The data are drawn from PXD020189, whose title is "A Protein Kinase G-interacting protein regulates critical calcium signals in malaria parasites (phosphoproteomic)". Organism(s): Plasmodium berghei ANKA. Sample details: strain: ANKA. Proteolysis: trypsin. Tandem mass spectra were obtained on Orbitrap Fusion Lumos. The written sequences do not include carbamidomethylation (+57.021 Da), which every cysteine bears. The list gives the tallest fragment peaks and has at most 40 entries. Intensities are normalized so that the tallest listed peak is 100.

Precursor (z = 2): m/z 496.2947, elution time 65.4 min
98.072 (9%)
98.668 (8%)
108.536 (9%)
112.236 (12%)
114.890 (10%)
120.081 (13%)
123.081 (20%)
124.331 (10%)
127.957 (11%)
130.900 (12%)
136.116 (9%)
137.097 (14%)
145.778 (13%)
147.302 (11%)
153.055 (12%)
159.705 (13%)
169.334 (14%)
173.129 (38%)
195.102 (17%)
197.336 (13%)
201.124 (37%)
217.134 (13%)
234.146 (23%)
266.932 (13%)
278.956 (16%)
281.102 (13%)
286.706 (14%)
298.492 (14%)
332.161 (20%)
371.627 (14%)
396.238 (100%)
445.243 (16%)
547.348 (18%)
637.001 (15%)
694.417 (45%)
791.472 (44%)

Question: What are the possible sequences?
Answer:
  LSPFSLISK (firm, 98%)

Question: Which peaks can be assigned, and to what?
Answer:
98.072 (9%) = ?
98.668 (8%) = ?
108.536 (9%) = ?
112.236 (12%) = ?
114.890 (10%) = ?
120.081 (13%) = immonium F
123.081 (20%) = ?
124.331 (10%) = ?
127.957 (11%) = ?
130.900 (12%) = ?
136.116 (9%) = ?
137.097 (14%) = ?
145.778 (13%) = ?
147.302 (11%) = ?
153.055 (12%) = ?
159.705 (13%) = ?
169.334 (14%) = ?
173.129 (38%) = a2
195.102 (17%) = ?
197.336 (13%) = ?
201.124 (37%) = b2
217.134 (13%) = ?
234.146 (23%) = y2
266.932 (13%) = ?
278.956 (16%) = ?
281.102 (13%) = ?
286.706 (14%) = ?
298.492 (14%) = ?
332.161 (20%) = int. SPF
371.627 (14%) = ?
396.238 (100%) = y7++
445.243 (16%) = b4
547.348 (18%) = y5
637.001 (15%) = ?
694.417 (45%) = y6
791.472 (44%) = y7